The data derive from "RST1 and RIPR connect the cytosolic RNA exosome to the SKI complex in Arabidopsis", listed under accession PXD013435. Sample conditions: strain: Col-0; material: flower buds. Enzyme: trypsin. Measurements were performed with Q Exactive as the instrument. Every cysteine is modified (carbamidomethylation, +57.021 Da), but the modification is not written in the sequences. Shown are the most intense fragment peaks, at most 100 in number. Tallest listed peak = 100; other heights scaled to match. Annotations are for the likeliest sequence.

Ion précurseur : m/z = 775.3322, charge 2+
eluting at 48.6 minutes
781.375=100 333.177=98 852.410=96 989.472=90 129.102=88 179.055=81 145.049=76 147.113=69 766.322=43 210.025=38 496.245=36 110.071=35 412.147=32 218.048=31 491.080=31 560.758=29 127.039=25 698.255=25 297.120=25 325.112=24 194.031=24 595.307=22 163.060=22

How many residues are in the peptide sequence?
A total of 14 residues.

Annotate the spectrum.
* 110.071 = imm(H)
* 129.102 = y1-H2O+
* 147.113 = y1+
* 297.120 = b3-H2O+
* 333.177 = y3+
* 412.147 = b4-H2O+
* 496.245 = y4+
* 560.758 = y10++
* 595.307 = y5+
* 698.255 = b6+
* 766.322 = p-H2O++
* 781.375 = y7+
* 852.410 = y8+
* 989.472 = y9+

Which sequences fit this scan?
1) EANDMHAGEVYGEK | confident, 99%